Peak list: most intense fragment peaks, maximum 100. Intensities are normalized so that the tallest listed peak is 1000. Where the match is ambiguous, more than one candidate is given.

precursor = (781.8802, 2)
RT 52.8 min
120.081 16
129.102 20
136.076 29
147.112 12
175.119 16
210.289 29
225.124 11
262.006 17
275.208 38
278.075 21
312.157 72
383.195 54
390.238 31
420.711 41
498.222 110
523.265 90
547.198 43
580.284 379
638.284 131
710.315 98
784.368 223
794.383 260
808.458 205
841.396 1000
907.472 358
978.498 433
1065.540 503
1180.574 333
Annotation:
y1+ +K: 147.112
y2+ +K: 275.208
y3+ +D: 390.238
y6+ +MC[+57.0215]L: 794.383
y7+ +L: 907.472
y8+ +A: 978.498
y9+ +S: 1065.540
y10+ +D: 1180.574
b2+ +[-17.0265]-QI: 225.124
b3+ +S: 312.157
b4+ +A: 383.195
b5+ +D: 498.222
y1-H2O+: 129.102
b7-H2O+: 638.284
Leading candidate: [-17.0265]-QISADSALMC[+57.0215]LDKK (confidence 0.99)
Mods: cyclisation to pyroglutamate on the N-terminus and carbamidomethylation on C10
Theoretical neutral mass: 1561.7480 Da
Error: -1.4 ppm
Share of listed intensity explained: 52%
Protein match: Clathrin heavy chain (CHLRE_02g101400v5, A0A2K3E2B8)
Organism: Chlamydomonas reinhardtii
Precursor neutral mass: 1561.746 Da

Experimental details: Sample origin: Chlamydomonas reinhardtii. Recorded for this sample: material: cells, membrane-enriched pellet; treatment: control (UV-B blocked); time: 16 h; medium: High Salt Medium. Digestion enzyme: trypsin. Mass spectrometer used: Q Exactive HF.